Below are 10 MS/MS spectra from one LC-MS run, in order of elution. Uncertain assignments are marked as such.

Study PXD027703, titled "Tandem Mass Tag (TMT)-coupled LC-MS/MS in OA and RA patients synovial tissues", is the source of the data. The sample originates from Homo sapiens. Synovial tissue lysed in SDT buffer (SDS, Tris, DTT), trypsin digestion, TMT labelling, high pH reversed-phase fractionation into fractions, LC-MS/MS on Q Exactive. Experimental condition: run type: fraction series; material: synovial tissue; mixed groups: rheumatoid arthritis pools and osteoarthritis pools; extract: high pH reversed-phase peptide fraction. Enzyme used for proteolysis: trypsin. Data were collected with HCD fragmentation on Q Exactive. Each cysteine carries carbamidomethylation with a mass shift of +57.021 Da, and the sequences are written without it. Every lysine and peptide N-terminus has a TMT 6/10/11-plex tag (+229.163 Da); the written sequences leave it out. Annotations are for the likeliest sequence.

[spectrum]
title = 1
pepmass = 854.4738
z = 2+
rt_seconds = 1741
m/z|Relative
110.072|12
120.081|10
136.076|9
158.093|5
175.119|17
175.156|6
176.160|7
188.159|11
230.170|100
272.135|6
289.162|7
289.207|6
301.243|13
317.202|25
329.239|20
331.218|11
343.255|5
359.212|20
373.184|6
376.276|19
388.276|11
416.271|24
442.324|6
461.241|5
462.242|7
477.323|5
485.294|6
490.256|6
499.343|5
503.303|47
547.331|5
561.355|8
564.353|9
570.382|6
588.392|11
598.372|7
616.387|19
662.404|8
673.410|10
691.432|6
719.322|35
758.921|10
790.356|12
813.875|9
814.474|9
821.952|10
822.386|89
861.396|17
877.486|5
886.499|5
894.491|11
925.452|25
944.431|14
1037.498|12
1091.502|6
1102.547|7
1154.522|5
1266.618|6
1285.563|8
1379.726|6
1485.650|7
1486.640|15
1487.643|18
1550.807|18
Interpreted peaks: y1 (376.276) | y2 (477.323) | y3 (564.353) | y6 (894.491) | y10 (1266.618) | b1 (329.239) | b2 (442.324) | b3 (499.343) | b4 (570.382) | y3-NH3 (547.331) | a1 (301.243) | cleaved tag (230.170)
First choice: VLGAEDGCISTK
Match confidence: very likely, 90%
Other contenders: none

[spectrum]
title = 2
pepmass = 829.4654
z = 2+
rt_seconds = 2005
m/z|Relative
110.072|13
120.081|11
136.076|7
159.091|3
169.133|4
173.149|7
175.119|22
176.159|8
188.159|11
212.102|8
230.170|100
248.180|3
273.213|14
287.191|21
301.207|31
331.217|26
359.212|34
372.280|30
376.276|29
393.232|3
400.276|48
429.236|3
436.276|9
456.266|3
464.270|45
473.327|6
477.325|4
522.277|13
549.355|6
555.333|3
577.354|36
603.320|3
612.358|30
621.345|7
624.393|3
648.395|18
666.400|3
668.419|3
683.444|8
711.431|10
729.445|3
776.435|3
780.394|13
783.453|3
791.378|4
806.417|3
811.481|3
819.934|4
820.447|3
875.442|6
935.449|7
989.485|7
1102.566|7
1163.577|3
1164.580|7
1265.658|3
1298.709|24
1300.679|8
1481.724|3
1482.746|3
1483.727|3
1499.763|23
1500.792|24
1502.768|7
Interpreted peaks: y1 (175.119) | y5 (603.320) | y9 (989.485) | y10 (1102.566) | y12 (1298.709) | b1 (359.212) | b2 (456.266) | b3 (555.333) | b4 (668.419) | a1 (331.217) | prec-NH3 2+ (820.447) | cleaved tag (230.170)
First choice: EPVISAVEQTAQR as its M+1 isotope
Match confidence: near certain, 98%
Other contenders: none

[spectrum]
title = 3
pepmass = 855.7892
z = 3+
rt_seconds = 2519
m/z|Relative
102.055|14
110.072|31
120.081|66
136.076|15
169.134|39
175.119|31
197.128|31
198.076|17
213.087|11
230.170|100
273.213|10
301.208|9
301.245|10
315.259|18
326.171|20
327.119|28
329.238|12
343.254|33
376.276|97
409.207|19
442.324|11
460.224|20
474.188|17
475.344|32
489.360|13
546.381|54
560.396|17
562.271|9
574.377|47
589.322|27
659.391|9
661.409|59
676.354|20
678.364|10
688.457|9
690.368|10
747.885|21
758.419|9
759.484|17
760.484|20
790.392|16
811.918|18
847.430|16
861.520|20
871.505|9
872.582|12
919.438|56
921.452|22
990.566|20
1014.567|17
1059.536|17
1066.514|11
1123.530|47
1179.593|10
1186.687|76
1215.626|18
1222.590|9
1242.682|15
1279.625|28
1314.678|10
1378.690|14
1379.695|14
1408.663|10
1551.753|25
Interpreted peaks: y1 (376.276) | y2 (475.344) | y3 (546.381) | y4 (661.409) | y5 (760.484) | y6 (861.520) | y7 (990.566) | y9 (1186.687) | b1 (329.238) | b4 (676.354) | b5 (790.392) | b6 (919.438) | b7 (1066.514) | b8 (1123.530) | b9 (1222.590) | b10 (1279.625) | b11 (1378.690) | b8-CH4SO (1059.536) | b10-CH4SO (1215.626) | a1 (301.245) | VP-CO internal (169.134) | VP internal (197.128) | PVE internal (326.171) | E immonium (102.055) | F immonium (120.081) | cleaved tag (230.170) | b11 isotope (1379.695)
First choice: VM(ox)AENEFGVGVPVETVDAVK as its M+1 isotope
Match confidence: very likely, 90%
Other contenders: none

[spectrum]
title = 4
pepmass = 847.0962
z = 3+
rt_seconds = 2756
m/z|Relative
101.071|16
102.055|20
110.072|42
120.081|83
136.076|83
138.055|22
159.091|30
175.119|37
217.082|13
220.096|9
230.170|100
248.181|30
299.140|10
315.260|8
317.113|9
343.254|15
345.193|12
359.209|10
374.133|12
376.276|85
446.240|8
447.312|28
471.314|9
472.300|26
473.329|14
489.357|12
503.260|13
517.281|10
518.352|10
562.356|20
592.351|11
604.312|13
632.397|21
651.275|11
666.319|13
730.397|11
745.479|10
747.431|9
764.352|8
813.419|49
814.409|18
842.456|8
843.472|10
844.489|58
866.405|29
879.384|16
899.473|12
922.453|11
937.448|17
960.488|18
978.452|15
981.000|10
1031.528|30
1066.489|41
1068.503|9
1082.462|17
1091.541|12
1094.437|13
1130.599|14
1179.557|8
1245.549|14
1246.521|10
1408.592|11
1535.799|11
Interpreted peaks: y1 (376.276) | y2 (562.356) | y4 (747.431) | y5 (844.489) | b1 (359.209) | b2 (446.240) | b3 (517.281) | b4 (604.312) | b6 (866.405) | b7 (937.448) | b8 (1066.489) | b9 (1179.557) | y4-NH3 (730.397) | Q immonium (101.071) | E immonium (102.055) | F immonium (120.081) | W immonium (159.091) | cleaved tag (230.170)
First choice: ESASFDAEISEADIPGQWK as its M+1 isotope
Match confidence: near certain, 99%
Other contenders: none

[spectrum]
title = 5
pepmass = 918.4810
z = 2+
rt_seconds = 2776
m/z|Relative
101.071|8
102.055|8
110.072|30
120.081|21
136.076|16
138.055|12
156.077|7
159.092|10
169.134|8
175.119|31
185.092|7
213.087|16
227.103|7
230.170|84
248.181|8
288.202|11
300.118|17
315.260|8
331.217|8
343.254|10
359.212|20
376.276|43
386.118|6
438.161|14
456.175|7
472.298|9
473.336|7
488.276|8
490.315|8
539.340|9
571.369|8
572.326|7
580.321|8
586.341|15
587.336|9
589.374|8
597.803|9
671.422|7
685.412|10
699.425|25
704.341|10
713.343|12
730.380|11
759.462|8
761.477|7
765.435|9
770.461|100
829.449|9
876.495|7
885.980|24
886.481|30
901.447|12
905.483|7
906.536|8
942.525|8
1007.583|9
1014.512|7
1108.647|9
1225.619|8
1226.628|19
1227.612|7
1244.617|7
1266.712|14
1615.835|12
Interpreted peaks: y1 (175.119) | b1 (359.212) | b2 (472.298) | b4 (730.380) | b5 (829.449) | b6 (942.525) | a1 (331.217) | prec-CH4SO 2+ (885.980) | E immonium (102.055) | cleaved tag (230.170) | prec-CH4SO 2+ isotope (886.481)
First choice: EIEEVLTPEMLM(ox)R as its M+1 isotope
Match confidence: long shot, 35%
Other contenders: EIEEVLTPEM(ox)LMR as its M+1 isotope (long shot, 30%); EIEEVLTP(ox)EMLMR as its M+1 isotope (long shot, 5%); something else (long shot, 30%)

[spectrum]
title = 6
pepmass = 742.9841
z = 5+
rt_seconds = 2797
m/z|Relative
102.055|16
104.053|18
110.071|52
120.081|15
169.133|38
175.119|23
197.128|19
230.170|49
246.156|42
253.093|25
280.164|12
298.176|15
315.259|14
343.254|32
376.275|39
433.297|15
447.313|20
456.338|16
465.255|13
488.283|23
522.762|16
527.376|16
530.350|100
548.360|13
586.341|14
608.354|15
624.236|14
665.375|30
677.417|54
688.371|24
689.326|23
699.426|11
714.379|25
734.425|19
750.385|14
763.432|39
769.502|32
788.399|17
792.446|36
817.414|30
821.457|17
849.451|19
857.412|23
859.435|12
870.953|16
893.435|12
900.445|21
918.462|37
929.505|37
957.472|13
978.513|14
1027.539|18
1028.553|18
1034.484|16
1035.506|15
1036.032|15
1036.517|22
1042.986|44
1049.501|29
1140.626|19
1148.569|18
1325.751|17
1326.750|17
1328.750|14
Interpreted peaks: y1 (376.275) | y2 (433.297) | y3 (530.350) | y4 (677.417) | y5 (792.446) | y6 (929.505) | y6 2+ (465.255) | y10 2+ (665.375) | y12 2+ (763.432) | b1 (343.254) | b4 (688.371) | b5 (817.414) | b6 (918.462) | b7 (1049.501) | b8 (1148.569) | b13 2+ (857.412) | b17 2+ (1042.986) | b6-H2O (900.445) | a1 (315.259) | VP-CO internal (169.133) | VP internal (197.128) | HD internal (253.093) | PVT-H2O internal (280.164) | PVT internal (298.176) | E immonium (102.055) | M immonium (104.053) | H immonium (110.071) | F immonium (120.081) | cleaved tag (230.170)
First choice: LESEETMVLEAHDAQGDVPVTVTVHDFPGK as its M+2 isotope
Match confidence: near certain, 99%
Other contenders: none

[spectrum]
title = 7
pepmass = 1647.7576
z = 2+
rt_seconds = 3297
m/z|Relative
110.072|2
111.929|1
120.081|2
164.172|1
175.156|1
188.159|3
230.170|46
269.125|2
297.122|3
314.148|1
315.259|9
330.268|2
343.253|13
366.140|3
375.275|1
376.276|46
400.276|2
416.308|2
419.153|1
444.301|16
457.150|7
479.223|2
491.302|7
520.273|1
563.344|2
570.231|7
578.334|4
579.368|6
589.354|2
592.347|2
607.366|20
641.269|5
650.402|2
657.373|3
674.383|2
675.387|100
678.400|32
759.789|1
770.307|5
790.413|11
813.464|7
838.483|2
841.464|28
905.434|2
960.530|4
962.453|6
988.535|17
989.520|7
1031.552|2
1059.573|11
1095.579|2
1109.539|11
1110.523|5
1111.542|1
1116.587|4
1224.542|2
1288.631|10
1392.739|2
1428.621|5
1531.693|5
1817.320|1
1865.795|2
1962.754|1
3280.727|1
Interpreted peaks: y1 (376.276) | y2 (491.302) | y3 (578.334) | y4 (675.387) | y5 (790.413) | y6 (905.434) | y7 (962.453) | y8 (1109.539) | y9 (1224.542) | b1 (343.253) | b2 (444.301) | b3 (607.366) | b4 (678.400) | b5 (841.464) | b6 (988.535) | b7 (1059.573) | b8 (1116.587) | b10 (1288.631) | y4-H2O (657.373) | b3-H2O (589.354) | a1 (315.259) | a2 (416.308) | a3 (579.368) | a4 (650.402) | a5 (813.464) | F immonium (120.081) | cleaved tag (230.170)
First choice: LTYAYFAGGDAGDAFDGFDFGDDPSDK as its M+2 isotope
Match confidence: near certain, 99%
Other contenders: none

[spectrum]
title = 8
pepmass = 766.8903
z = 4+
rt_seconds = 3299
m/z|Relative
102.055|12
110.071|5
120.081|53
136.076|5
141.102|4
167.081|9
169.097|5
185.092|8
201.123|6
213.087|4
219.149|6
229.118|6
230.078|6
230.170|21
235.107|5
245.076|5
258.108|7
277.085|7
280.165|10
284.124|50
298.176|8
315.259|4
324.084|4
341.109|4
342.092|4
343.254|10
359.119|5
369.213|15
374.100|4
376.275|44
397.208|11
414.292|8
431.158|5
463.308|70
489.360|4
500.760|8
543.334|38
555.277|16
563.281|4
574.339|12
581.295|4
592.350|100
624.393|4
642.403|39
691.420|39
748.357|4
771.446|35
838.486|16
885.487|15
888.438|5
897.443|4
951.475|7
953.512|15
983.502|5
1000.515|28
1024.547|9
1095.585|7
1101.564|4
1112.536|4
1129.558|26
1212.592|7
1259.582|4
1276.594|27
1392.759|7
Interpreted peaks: y1 (376.275) | y2 (463.308) | y3 (592.350) | y4 (691.420) | y5 (838.486) | y6 (953.512) | y7 (1024.547) | y8 (1095.585) | y11 (1392.759) | b1 (343.254) | b2 (414.292) | b3 (543.334) | b4 (642.403) | b5 (771.446) | b6 (885.487) | b7 (1000.515) | b8 (1129.558) | b9 (1276.594) | y3-H2O (574.339) | b4-H2O (624.393) | b8-NH3 (1112.536) | b9-CH4SO (1212.592) | a1 (315.259) | a8 (1101.564) | PA-CO internal (141.102) | PS-H2O internal (167.081) | PA internal (169.097) | PS internal (185.092) | SL internal (201.123) | EV internal (229.118) | ND internal (230.078) | DE internal (245.076) | AAD internal (258.108) | EM(ox) internal (277.085) | LPS-H2O internal (280.165) | PAD internal (284.124) | LPS internal (298.176) | END-H2O internal (341.109) | END internal (359.119) | PSLA internal (369.213) | PADL internal (397.208) | M(ox)PAD internal (431.158) | PSLAAD internal (555.277) | PADLPS internal (581.295) | E immonium (102.055) | F immonium (120.081) | cleaved tag (230.170)
First choice: IAEVENDEM(ox)PADLPSLAADFVESK
Match confidence: near certain, 98%
Other contenders: none

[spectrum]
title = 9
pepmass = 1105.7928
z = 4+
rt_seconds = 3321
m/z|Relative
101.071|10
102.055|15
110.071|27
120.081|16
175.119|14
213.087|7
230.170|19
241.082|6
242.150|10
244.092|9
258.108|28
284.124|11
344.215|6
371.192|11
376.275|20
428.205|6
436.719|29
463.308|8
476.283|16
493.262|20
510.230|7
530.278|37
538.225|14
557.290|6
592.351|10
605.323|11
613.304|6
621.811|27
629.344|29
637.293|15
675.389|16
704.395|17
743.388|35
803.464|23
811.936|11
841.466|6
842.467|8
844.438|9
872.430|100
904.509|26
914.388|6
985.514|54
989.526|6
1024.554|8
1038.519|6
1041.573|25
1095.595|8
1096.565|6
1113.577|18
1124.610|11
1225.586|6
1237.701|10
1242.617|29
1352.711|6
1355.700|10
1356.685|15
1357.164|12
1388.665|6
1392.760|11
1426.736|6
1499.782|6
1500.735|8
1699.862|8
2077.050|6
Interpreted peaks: y1 (175.119) | y4 (476.283) | y5 (605.323) | y6 (704.395) | y7 (803.464) | y8 (904.509) | y9 (1041.573) | y24 2+ (1388.665) | b1 (344.215) | b3 (530.278) | b4 (629.344) | b5 (743.388) | b6 (872.430) | b7 (985.514) | b8 (1113.577) | b9 (1242.617) | b10 (1355.700) | b11 (1426.736) | y10-CH4SO (1124.610) | y12-CH4SO (1352.711) | y13-CH4SO (1499.782) | y15-CH4SO (1699.862) | b9-NH3 (1225.586) | a6 (844.438) | PD internal (213.087) | LQ internal (242.150) | NE internal (244.092) | QE internal (258.108) | ELQ internal (371.192) | PDSTH internal (538.225) | PDSTHV internal (637.293) | Q immonium (101.071) | E immonium (102.055) | H immonium (110.071) | F immonium (120.081) | cleaved tag (230.170)
First choice: NADVNELQEIASEPDSTHVYNVAEFDLM(ox)HTVVESLTR as its M+2 isotope
Match confidence: likely, 70%
Other contenders: NADVNELQEIASEP(ox)DSTHVYNVAEFDLMHTVVESLTR as its M+2 isotope (long shot, 25%)

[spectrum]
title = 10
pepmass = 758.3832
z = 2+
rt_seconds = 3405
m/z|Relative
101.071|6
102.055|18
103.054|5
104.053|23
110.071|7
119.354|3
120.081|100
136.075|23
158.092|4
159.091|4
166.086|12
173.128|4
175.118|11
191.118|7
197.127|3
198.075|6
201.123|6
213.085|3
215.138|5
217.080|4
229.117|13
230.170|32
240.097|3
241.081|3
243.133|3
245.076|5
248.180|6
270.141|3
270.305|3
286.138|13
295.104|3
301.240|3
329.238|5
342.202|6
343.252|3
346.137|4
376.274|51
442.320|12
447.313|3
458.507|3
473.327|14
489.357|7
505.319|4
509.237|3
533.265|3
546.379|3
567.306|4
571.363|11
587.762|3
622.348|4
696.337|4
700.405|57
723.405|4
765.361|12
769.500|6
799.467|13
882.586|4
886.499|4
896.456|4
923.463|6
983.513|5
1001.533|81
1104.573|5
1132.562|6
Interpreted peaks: y1 (166.086) | b1 (329.238) | b2 (442.320) | b3 (571.363) | b4 (700.405) | b5 (799.467) | b6 (886.499) | b7 (1001.533) | b8 (1132.562) | b7-H2O (983.513) | a1 (301.240) | a8 (1104.573) | EV-CO internal (201.123) | IE-CO internal (215.138) | EV internal (229.117) | IE internal (243.133) | E immonium (102.055) | M immonium (104.053) | F immonium (120.081) | cleaved tag (230.170)
First choice: VIEEVSDMFAF
Match confidence: near certain, 99%
Other contenders: none